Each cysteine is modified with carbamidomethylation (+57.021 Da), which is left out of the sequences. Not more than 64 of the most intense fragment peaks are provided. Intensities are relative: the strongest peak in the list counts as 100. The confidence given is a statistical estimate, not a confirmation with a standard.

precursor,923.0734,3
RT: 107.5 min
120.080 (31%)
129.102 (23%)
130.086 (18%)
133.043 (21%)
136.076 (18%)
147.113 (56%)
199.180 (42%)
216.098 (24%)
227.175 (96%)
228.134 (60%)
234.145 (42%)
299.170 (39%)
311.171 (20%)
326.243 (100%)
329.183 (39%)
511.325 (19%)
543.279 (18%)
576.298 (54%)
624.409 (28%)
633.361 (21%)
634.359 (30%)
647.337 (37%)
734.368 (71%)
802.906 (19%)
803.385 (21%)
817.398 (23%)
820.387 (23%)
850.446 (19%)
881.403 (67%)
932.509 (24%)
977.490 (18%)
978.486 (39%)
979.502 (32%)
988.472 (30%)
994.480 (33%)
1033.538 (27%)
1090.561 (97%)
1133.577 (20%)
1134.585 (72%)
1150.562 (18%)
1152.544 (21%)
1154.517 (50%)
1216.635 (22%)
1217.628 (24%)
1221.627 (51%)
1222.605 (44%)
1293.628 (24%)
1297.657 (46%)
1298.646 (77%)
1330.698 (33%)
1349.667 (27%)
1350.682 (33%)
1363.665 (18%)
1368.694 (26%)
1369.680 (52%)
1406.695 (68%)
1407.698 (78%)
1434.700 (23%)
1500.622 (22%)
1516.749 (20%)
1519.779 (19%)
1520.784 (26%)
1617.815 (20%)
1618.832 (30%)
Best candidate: VSNLENYDFSDTDICLM(+15.99)SAGGEVSK
Match probability: 90%
Modifications: oxidation on M17
Mass error: -0.6 ppm
Matched intensity: 26%
Neutral mass: 2766.198 Da
Residues the ladder does not order: V1-E5, N6-Y7, D8-D13, G20-V23
Explained peaks: 147.11 = y1, 234.15 = y2, 576.30 = y6, 647.34 = y7, 734.37 = y8, 881.40 = y9, 994.48 = y10, 1154.52 = y11, 543.28 = b5, 820.39 = b7, 1500.62 = b13, 129.10 = y1-H2O, 130.09 = y1-NH3, 216.10 = internal SAG, 120.08 = immonium F, 133.04 = immonium C(cam), 136.08 = immonium Y
Probable second peptide in the scan: INTFAYGVENTPEFLK [z=2] - 228.13 = b2, 329.18 = b3, 633.36 = y5, 977.49 = y8, 1133.58 = y10

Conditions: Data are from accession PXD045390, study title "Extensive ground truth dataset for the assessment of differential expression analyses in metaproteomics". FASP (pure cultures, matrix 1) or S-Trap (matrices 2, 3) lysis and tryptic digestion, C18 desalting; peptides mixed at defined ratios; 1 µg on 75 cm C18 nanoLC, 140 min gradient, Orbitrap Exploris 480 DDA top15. Protein digestion was performed with trypsin. Recorded with HCD fragmentation (instrument: Orbitrap Exploris 480).